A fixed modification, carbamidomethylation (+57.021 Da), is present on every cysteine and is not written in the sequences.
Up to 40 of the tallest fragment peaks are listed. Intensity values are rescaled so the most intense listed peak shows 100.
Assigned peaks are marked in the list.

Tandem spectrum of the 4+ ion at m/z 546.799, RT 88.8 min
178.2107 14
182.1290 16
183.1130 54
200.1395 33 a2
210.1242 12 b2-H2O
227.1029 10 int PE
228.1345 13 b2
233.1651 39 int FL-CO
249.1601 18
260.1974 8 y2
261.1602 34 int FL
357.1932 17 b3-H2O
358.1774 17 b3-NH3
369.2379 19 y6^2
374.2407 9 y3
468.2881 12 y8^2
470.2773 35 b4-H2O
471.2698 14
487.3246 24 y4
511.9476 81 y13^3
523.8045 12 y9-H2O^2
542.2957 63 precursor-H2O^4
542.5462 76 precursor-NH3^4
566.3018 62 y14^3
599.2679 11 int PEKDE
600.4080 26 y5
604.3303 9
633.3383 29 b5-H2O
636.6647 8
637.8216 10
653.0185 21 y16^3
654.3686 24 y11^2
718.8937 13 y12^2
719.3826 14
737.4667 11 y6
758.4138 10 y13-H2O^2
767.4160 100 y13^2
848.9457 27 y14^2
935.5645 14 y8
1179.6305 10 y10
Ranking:
#1 QVFLYPEKDEPTHILNIK 99%
Modifications: none
Elemental formula: C102H158N24O29
Calculated monoisotopic mass: 2183.1627 Da
Matched intensity: 85%
Bond coverage: 12 of 17

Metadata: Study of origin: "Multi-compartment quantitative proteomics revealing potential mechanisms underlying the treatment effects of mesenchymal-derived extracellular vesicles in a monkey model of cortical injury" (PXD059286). Taxon: Macaca mulatta. Sample conditions: material: depleted plasma; health: cortical injury of primary motor cortex; time: 14 days after injury (before second infusion). Protease used: trypsin. Acquisition details: instrument Orbitrap Fusion Lumos, fragmentation HCD.